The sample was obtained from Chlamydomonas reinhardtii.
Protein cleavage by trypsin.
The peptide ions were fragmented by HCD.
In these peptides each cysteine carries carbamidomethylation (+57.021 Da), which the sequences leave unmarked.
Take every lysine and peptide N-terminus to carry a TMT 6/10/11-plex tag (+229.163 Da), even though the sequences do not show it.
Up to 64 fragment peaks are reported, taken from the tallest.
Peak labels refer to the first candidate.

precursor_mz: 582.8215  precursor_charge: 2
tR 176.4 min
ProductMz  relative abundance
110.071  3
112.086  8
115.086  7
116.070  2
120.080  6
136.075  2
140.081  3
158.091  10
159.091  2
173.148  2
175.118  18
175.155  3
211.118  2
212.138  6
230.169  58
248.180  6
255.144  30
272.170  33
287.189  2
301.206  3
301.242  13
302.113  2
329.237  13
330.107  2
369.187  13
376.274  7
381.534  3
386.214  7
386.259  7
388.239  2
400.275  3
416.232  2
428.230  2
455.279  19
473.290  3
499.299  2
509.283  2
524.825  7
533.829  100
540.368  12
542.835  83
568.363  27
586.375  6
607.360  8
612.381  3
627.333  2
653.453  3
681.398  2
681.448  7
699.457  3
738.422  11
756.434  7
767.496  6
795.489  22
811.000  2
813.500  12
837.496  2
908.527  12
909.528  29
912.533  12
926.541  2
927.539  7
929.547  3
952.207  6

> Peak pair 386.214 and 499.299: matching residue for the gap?
The observed gap, 113.085, agrees with the residue mass of leucine or isoleucine (L/I), 113.084.

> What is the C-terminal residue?
Arginine, written R.

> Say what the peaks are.
112.086 [imm(R-NH3)] | 158.091 [y(1)-NH3+] | 175.118 [y(1)+] | 230.169 [whole tag] | 255.144 [y(2)-NH3+] | 272.170 [y(2)+] | 301.242 [a(1)+] | 329.237 [b(1)+] | 369.187 [y(3)-NH3+] | 386.214 [y(3)+] | 386.259 [b(2)+] | 455.279 [b(3)-H3PO4+] | 499.299 [y(4)+] | 533.829 [precursor-H3PO4++] | 568.363 [b(4)-H3PO4+] | 612.381 [y(5)+] | 681.398 [y(6)-H3PO4+] | 681.448 [b(5)-H3PO4+] | 738.422 [y(7)-H3PO4+] | 795.489 [b(6)-H3PO4+]

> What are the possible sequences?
{"VGS[Phospho]ILNPR": 0.99}

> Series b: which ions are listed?
b1 and b2.